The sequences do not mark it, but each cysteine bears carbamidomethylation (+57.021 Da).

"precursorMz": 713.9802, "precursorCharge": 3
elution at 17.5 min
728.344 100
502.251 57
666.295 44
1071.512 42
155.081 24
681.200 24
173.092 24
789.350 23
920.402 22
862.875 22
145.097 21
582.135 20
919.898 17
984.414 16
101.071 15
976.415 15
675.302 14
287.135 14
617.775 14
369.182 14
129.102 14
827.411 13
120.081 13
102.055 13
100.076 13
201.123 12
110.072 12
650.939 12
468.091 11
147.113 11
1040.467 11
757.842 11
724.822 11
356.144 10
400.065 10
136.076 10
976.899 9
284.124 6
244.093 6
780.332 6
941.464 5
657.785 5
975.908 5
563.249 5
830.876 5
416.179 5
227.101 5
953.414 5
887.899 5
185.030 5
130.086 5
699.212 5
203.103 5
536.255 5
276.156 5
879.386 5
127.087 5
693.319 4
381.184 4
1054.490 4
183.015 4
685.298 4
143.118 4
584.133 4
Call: ATENFEDVGHSTDAREM[+15.9949]SK [secure, 99%]
Modifications: oxidation on M17 | Molecular formula: C86H134N26O36S | Calculated monoisotopic mass: 2138.9175 Da | Precursor mass error: +0.6 ppm | Explained intensity: 38% | Protein: Cytochrome b5 (CYB5A, P00167) | Protein positions: 59-77 | Species: Homo sapiens | Measured neutral mass: 2138.919 Da | Order not fixed by the main ion series: A1-T2, D7-V8, G9-H10, S11-D13, A14-E16, M17-S18
Labelled peaks:
E immonium	102.055
H immonium	110.072
F immonium	120.081
y1-H2O	129.102
y1-NH3	130.086
a2	145.097
y1	147.113
b2-H2O	155.081
b2	173.092
b3-H2O	284.124
y6++	369.182
y3	381.184
b4	416.179
b5	563.249
y11++	617.775
y13++	724.822
y14-H2O++	780.332
y14++	789.350
y15-CH4SO++	830.876
y15++	862.875
y16-CH4SO++	887.899
y16++	919.898
y16++ 13C	920.402
y17-NH3++	975.908
y17++	984.414
y9	1040.467

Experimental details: This one is from Homo sapiens. The sample: method: Q Exactive, LC-MS/MS. Peptides were fragmented with HCD.